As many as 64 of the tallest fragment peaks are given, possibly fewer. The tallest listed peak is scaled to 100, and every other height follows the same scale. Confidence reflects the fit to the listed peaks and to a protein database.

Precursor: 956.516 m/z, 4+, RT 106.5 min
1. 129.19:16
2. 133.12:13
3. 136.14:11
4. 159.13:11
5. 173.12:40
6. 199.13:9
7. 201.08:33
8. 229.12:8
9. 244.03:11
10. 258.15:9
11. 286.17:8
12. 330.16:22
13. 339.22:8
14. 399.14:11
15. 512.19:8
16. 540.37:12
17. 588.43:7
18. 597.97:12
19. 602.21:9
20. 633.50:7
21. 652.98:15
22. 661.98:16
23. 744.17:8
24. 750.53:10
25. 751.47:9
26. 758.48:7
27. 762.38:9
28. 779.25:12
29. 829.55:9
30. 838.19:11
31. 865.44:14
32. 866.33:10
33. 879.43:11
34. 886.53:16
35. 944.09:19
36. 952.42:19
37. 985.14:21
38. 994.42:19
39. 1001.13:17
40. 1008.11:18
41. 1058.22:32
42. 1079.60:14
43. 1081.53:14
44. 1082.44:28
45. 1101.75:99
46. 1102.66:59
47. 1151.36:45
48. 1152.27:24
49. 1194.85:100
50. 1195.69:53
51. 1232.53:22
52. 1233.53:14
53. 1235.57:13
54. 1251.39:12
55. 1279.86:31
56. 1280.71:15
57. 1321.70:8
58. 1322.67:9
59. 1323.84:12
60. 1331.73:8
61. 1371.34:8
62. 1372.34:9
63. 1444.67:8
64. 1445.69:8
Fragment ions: 602.21 is y5; 588.43 is y10 2+; 1232.53 is y11 +G; 1331.73 is y12 +V; 1444.67 is y13 +L; 886.53 is y16 2+ +DVI; 944.09 is y17 2+ +D; 1058.22 is y19 2+ +DI; 1101.75 is y20 2+ +S; 1151.36 is y21 2+ +V; 1194.85 is y22 2+ +S; 1251.39 is y23 2+ +L; 1279.86 is y24 2+ +G; 201.08 is b2 +SI; 330.16 is b3 +E; 1079.60 is b10; 597.97 is b11 2+ +D; 633.50 is b12 2+ +A; 1322.67 is b13 +G; 661.98 is b13 2+; 258.15 is y2-NH3; 173.12 is a2; 399.14 is a4; 512.19 is a5; 540.37 is b10 2+ or b5; 1233.53 is y11 M+1; 1445.69 is y13 M+1
Best candidate: SIEPLKVALQDAGLSVSDIDDVILVGGQTRMPMVQK
Reliability: 99%
Lower-ranked matches: nothing close
Formula: C166H284N44O54S2
Share of listed intensity explained: 53%
Bond coverage: 17 of 35
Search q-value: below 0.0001
Observed mass: 3822.035 Da
Order not shown by the fragments: S1-I2, P4-Q10, D18-I19, D21-I23, G27-M31, P32-K36

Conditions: Digest: trypsin. MS instrument: Orbitrap Fusion | fragmentation: HCD. Fragments were measured at unit resolution, so match them within 0.5 m/z.